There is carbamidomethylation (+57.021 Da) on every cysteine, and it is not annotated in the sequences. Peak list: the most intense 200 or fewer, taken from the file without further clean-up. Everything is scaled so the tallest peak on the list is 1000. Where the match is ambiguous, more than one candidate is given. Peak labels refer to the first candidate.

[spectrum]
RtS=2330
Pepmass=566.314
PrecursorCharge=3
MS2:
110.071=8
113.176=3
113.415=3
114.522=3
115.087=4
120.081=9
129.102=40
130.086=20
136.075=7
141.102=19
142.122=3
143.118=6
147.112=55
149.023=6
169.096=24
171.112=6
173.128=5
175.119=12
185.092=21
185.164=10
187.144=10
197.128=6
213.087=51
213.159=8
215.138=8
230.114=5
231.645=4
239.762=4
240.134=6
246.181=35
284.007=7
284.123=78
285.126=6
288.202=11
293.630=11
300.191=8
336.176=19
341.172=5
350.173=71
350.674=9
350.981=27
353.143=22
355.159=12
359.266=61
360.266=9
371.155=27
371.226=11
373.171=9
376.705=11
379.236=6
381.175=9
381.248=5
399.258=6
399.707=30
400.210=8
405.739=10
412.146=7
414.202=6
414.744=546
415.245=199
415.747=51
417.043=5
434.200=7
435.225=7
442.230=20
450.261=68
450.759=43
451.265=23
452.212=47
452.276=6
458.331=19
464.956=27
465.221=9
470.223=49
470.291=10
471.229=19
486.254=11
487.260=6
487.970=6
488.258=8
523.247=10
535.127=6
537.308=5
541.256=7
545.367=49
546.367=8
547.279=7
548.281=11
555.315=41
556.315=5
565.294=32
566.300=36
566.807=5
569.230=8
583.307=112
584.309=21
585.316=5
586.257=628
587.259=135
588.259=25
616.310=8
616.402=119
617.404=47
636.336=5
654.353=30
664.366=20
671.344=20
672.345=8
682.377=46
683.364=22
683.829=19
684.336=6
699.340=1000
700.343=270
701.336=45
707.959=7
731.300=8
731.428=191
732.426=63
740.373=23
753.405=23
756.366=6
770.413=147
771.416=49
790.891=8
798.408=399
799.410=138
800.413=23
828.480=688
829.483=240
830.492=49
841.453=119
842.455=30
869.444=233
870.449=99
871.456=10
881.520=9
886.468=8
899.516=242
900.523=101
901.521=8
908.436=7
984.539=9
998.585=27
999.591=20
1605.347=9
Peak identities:
699.340 b7
828.480 y8
586.257 b6
414.744 y8^2+
798.408 b8
700.343 b7 M+1
899.516 y9
829.483 y8 M+1
869.444 b9
415.245 y8^2+ M+1
731.428 y7
770.413 a8
799.410 b8 M+1
587.259 b6 M+1
841.453 a9
616.402 y6
583.307 int PDASVL
900.523 y9 M+1
870.449 b9 M+1
284.123 int APD
350.173 b7^2+
450.261 y9^2+
732.426 y7 M+1
359.266 y3
147.112 y1
415.747 y8^2+ M+2
213.087 int PD
470.223 int PDASV
545.367 y5
771.416 a8 M+1
830.492 y8 M+2
617.404 y6 M+1
450.759 y9^2+ M+1
129.102 y1-H2O
246.181 y2
399.707 b8^2+
842.455 a9 M+1
371.155 int PDAS
998.585 y10
588.259 b6 M+2
169.096 int AP
451.265 y9^2+ M+2
800.413 b8 M+2
584.309 int PDASVL M+1
185.092 int PD-CO
130.086 y1-NH3
999.591 y10 M+1
671.344 a7
141.102 int AP-CO
458.331 y4
471.229 int PDASV M+1
355.159 int APDA
293.630 b6^2+
371.226 int ASVL
871.456 b9 M+2
185.164 int LV-CO
405.739 y8-H2O^2+
350.674 b7^2+ M+1
373.171 int DASV
360.266 y3 M+1
672.345 a7 M+1
300.191 y6-NH3^2+
400.210 b8^2+ M+1
901.521 y9 M+2
569.230 b6-NH3
546.367 y5 M+1
213.159 int LV
435.225 b9^2+
171.112 int VA
285.126 int APD M+1
399.258 int SVLV
143.118 int VA-CO
585.316 int PDASVL M+2
341.172 b7-H2O^2+
381.248 int LVAP
Top candidate: REGAGDLVAPDASVLVK
Confidence: confident, 99%
Mods: none
Intensity explained: 89%
Protein's organism: Homo sapiens

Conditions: Biological source: Homo sapiens. The method of fragmentation was HCD.